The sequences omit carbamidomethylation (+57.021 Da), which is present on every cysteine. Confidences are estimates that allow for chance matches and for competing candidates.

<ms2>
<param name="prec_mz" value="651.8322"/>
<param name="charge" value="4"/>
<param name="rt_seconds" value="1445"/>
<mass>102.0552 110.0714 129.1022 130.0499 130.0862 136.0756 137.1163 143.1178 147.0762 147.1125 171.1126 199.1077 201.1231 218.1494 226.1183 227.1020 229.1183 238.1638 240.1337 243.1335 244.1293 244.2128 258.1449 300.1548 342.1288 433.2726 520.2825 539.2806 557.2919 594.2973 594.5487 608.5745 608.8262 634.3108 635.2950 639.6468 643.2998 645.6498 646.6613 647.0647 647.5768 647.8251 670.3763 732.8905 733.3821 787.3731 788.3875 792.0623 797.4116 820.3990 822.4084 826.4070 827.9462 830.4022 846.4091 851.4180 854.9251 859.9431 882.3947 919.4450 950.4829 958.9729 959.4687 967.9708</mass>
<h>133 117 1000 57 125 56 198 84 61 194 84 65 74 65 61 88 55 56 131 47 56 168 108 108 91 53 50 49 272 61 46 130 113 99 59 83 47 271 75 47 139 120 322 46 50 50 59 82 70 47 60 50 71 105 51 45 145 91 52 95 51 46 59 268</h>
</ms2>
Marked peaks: y1 (147.11), y2 (218.15), y4 (433.27), y7 (822.41), y12^2+ (732.89), y13^2+ (797.41), y14^2+ (854.93), y15^2+ (919.45), y16^2+ (967.97), y16^3+ (645.65), b2 (258.14), b5 (557.29), b6 (670.38), b11^2+ (635.30), y1-18 (129.10), y1-17 (130.09), y2-17 (201.12), y14-17^2+ (846.41), y16-18^2+ (958.97), b2-18 (240.13), b5-18 (539.28), parent-17^4+ (647.58), int(EGL) (300.15), int(PED) (342.13), immonium E (102.06), parent-17^4+ M+1 (647.83), y16-18^2+ M+1 (959.47)
Candidate sequences:
- KEGLELPEDEEEKKKMEESKAK: very strong, 99%
Modifications: none
Formula: C110H186N28O42S
Monoisotopic mass: 2603.3000 Da
Protein: Heat shock protein HSP 90-beta (HSP90AB1, P08238)
Organism: Homo sapiens
Order not fixed by the main ion series: K1-E2, G3-E5, E12-K15, M16-E18, S19-K20

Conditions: Source organism: Homo sapiens. Sample details: material: cell lysate; method: SILAC, Q Exactive; silac pair: MCF-10A vs MCF-7. The data were collected using HCD fragmentation.